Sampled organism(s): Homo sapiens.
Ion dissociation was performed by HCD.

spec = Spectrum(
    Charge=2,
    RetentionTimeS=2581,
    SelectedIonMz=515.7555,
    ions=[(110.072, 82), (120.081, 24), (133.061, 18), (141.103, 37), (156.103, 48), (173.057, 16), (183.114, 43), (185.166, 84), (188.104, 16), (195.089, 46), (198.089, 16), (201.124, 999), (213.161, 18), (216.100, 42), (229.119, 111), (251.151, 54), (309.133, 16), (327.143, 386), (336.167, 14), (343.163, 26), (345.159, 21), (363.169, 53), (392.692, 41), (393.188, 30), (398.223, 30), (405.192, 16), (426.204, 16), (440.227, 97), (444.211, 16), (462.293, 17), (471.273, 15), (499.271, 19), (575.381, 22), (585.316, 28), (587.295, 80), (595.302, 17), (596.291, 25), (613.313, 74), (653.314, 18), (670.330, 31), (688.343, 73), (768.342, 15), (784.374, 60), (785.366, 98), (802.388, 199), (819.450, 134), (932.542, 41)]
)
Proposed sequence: DINTFIHGN - very high, 99%
Calculated monoisotopic mass: 1029.4880 Da
Error: +8.2 ppm
Intensity explained: 81%
Bond coverage: 6 of 8
Species: Homo sapiens
Residues the ladder does not order: D1-I2, H7-G8
Peaks accounted for: 110.072: immonium H, 120.081: immonium F, 133.061: y1, 173.057: y2-NH3, 188.104: NT-CO internal, 195.089: HG internal, 198.089: NT-H2O internal, 201.124: a2, 216.100: NT internal, 229.119: b2, 251.151: IH internal, 309.133: y3-H2O, 327.143: y3, 336.167: y6-NH3++, 343.163: b3, 345.159: NTF-H2O internal, 363.169: NTF internal, 392.692: y7-H2O++, 393.188: y7-NH3++, 398.223: FIH internal, 426.204: b4-H2O, 440.227: y4, 444.211: b4, 499.271: TFIH internal, 587.295: y5, 670.330: y6-H2O, 688.343: y6, 784.374: y7-H2O, 785.366: y7-NH3, 802.388: y7